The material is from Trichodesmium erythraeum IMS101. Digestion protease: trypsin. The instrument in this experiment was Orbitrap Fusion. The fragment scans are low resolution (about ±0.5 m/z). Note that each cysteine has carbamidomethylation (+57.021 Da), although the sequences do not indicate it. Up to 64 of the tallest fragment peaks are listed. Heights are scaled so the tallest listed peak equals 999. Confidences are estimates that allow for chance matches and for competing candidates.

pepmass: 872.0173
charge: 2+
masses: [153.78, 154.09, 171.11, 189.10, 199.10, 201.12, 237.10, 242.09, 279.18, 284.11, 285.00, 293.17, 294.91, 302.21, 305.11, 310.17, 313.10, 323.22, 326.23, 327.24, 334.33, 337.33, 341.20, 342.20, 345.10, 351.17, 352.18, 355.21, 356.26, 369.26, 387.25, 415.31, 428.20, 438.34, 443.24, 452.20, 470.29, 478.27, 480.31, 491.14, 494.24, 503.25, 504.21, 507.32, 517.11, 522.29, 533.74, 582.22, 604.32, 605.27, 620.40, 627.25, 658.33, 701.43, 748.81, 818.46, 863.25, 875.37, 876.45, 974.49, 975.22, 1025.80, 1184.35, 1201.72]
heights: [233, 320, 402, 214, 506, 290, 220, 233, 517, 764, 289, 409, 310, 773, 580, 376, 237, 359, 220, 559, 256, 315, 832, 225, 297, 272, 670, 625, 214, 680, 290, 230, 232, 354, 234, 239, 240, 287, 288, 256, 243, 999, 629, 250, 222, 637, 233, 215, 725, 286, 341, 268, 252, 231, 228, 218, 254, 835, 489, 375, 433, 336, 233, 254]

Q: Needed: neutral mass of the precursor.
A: 1742.020 Da, found by subtracting 1.00728 from the m/z and multiplying the difference by 2.

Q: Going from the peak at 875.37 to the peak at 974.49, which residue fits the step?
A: The peaks are 99.12 apart, matching valine (V) with residue mass 99.07.

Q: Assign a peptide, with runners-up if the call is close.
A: STLLQIIVGTLTPTTGK
Estimated probability: 99%

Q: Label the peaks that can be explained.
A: y5 (503.25), y9 (875.37), b3 (302.21), b3-H2O (284.11), y6 (604.32), y3 (305.11), y9 M+1 (876.45), b2-H2O (171.11), y10 (974.49), y9 2+ (438.34), a4 (387.25), y6 M+1 (605.27), prec-H2O 2+ (863.25), b4 (415.31), y8 (818.46), b2 (189.10)